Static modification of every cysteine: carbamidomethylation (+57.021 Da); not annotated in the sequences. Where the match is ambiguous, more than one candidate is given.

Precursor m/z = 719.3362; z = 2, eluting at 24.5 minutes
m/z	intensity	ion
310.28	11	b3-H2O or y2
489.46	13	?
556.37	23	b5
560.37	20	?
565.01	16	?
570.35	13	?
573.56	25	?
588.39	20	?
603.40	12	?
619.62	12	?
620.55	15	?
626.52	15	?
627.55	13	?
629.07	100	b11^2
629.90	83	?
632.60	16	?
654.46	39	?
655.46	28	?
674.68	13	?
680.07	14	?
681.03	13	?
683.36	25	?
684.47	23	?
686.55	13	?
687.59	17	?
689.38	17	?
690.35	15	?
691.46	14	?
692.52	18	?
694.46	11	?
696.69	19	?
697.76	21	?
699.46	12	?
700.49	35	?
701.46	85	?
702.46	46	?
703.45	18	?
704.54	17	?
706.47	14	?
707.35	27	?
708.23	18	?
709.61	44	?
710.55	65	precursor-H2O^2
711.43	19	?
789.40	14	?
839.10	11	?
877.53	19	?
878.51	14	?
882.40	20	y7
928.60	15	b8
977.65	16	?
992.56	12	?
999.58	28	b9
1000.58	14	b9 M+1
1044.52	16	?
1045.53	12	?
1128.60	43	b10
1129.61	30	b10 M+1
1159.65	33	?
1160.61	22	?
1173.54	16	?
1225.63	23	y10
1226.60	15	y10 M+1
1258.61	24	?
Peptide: IVDDLKDEAEQY (98%)
Mods: none
Formula: C62H96N14O25
Monoisotopic mass: 1436.6671 Da
Precursor error: -6.4 ppm
Matched intensity: 26%
From protein: Splicing factor 3B subunit 1 (SF3B1, O75533)
Taxon: Homo sapiens
Neutral mass: 1436.658 Da
Termini: one end was not made by the enzyme
Stretches of unproven order: I1-V2, D3-L5, K6-E8

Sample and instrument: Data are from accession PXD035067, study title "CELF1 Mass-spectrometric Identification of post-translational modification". The sample originates from Homo sapiens. Sample details: strain: MCF-10A; material: cells, GFP-CELF1 immunoprecipitate gel band; genotype: overexpression of GFP-tagged wild-type CELF1; extract: trypsin digest. The sample was digested using trypsin. Mass spectrometer: Orbitrap Fusion Lumos. Fragmentation method: CID. Expect fragment mass errors of up to 0.5 m/z.